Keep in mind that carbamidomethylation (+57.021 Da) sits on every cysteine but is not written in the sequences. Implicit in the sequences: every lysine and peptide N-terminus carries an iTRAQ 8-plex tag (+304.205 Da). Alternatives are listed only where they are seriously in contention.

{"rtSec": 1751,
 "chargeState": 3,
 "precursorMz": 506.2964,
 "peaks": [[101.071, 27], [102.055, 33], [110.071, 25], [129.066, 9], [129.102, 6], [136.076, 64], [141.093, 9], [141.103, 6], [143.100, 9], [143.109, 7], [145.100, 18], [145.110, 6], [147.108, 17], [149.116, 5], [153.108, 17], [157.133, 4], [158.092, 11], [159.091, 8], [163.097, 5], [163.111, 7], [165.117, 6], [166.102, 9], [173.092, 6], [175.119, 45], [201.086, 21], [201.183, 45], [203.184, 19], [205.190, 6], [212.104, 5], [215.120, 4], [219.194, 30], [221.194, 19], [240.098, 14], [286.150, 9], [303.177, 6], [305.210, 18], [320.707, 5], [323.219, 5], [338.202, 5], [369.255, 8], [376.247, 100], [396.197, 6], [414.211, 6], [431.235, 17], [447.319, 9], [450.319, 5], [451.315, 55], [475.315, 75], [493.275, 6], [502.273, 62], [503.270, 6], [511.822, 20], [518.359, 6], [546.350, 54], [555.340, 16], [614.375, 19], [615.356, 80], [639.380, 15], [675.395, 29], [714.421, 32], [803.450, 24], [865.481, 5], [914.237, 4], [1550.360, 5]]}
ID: AVAEQVLAQQR
Confidence: high
Share of listed intensity explained: 54% | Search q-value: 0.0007 | Protein match: Uncharacterized protein (PCOR1329_LOCUS25247, A0ABN9S288) | Protein positions: 144-154 | Residues whose order the peaks leave open: none
Peak labels: [(101.071, "immonium Q"), (102.055, "immonium E"), (158.092, "y(1)-NH3"), (173.092, "int(AE-CO)"), (175.119, "y(1)"), (201.086, "int(AE)"), (286.150, "y(2)-NH3"), (303.177, "y(2)"), (305.210, "intact tag"), (376.247, "b(1)"), (414.211, "y(3)-NH3"), (431.235, "y(3)"), (447.319, "a(2)"), (475.315, "b(2)"), (502.273, "y(4)"), (518.359, "a(3)"), (546.350, "b(3)"), (615.356, "y(5)"), (675.395, "b(4)"), (714.421, "y(6)"), (803.450, "b(5)")]

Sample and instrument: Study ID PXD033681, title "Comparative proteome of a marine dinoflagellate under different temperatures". Species: Prorocentrum donghaiense. Sample details: material: cells; medium: K medium in filtered seawater (30 psu); itraq mix: 19, 22, 25 and 28 °C, two biological replicates each. Digestion protease: trypsin. The instrument in this experiment was Q Exactive; ions were fragmented by HCD.